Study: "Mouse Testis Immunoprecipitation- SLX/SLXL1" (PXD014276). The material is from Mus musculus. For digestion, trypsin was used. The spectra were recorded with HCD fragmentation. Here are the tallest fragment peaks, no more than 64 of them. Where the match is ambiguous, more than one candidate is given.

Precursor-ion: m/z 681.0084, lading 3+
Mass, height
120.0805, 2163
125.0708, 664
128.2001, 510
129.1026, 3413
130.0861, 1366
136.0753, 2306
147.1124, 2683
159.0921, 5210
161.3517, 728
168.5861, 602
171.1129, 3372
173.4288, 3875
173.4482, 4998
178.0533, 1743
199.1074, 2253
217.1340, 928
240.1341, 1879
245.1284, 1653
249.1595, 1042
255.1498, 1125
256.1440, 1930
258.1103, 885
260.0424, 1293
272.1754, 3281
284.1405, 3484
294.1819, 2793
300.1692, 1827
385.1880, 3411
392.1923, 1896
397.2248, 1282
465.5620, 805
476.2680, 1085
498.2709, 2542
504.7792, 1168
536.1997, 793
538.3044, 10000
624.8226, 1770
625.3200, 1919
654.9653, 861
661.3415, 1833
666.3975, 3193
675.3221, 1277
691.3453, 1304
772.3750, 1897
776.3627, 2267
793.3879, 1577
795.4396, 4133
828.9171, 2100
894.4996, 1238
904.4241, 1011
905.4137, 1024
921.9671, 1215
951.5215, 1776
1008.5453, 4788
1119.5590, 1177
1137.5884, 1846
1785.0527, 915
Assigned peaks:
147.1124,y1 +K
294.1819,y2 +F
538.3044,y4 +PF
666.3975,y5 +K
795.4396,y6 +E
894.4996,y7 +V
951.5215,y8 +G
476.2680,y8^2
1008.5453,y9 +G
504.7792,y9^2
1137.5884,y10 +E
772.3750,y13^2 +YDQ
828.9171,y14^2 +L
921.9671,y15^2 +W
199.1074,b2 +TP
385.1880,b3 +W
498.2709,b4 +L
661.3415,b5 +Y
776.3627,b6 +D
904.4241,b7 +Q
129.1026,y1-H2O
130.0861,y1-NH3
624.8226,y11-NH3^2
171.1129,a2
675.3221,precursor-NH3^3
217.1340,int(PF-CO)
245.1284,int(PF)
256.1440,int(PW-CO)
258.1103,int(QE)
272.1754,int(WL-CO)
284.1405,int(PW)
300.1692,int(WL)
397.2248,int(PWL)
536.1997,int(YDQE)
120.0805,imm F
136.0753,imm Y
159.0921,imm W
625.3200,y11-NH3^2 isotope
Potential peptides: {"TPWLYDQEGGVEKPFFK": "confident, 99%"}
Modifications: none
Precursor mass error: +2.0 ppm
Matched intensity: 77%
Organism: Mus musculus
Residues the ladder does not order: T1-P2, P14-F15